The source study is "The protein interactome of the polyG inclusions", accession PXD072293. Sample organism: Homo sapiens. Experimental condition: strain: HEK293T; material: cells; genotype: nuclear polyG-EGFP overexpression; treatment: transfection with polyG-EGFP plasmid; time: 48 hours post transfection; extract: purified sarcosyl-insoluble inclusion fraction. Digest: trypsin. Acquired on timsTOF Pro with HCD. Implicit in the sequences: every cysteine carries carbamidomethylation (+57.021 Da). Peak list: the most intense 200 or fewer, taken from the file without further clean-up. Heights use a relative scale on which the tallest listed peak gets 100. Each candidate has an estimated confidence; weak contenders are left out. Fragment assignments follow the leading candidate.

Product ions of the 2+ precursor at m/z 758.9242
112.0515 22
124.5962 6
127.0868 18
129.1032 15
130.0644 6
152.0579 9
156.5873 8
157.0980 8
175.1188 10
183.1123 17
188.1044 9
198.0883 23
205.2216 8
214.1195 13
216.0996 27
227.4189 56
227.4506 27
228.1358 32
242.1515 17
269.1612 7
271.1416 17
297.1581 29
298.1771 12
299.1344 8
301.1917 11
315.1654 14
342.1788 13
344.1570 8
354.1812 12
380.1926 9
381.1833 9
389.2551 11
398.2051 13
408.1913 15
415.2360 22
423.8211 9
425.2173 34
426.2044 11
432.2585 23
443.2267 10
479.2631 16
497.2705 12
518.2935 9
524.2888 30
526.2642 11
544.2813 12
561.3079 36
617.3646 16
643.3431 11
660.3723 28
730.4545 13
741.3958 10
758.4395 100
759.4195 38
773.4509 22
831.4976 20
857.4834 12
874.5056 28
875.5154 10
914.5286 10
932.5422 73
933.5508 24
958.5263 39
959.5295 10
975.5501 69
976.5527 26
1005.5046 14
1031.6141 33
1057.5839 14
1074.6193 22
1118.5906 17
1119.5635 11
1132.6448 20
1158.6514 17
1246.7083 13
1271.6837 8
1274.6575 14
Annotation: 129.1032 = y1-H2O; 157.0980 = int GV; 188.1044 = int NT-CO; 198.0883 = int NT-H2O; 214.1195 = int VN; 216.0996 = int NT; 228.1358 = b3; 271.1416 = int GVN; 297.1581 = int VNT-H2O; 301.1917 = y2-NH3; 315.1654 = int VNT; 342.1788 = b4; 415.2360 = y3-NH3; 425.2173 = b5-H2O; 426.2044 = b5-NH3; 432.2585 = y3; 443.2267 = b5; 524.2888 = b6-H2O; 544.2813 = y4-NH3; 561.3079 = y4; 643.3431 = b7; 660.3723 = y5; 773.4509 = y6; 857.4834 = b9; 874.5056 = y7; 875.5154 = y7 iso1; 958.5263 = y8-NH3; 959.5295 = y8-NH3 iso1; 975.5501 = y8; 976.5527 = y8 iso1; 1057.5839 = y9-NH3; 1074.6193 = y9; 1158.6514 = y10-NH3
Ranking:
1) AGVNTVTTLVENK(+43.01)K (0.80)
2) AGVNTVTTLVENKK(+43.01) (0.05)
Source protein: Large ribosomal subunit protein eL8 (RPL7A, P62424)
Protein's organism: Homo sapiens
Observed mass: 1515.834 Da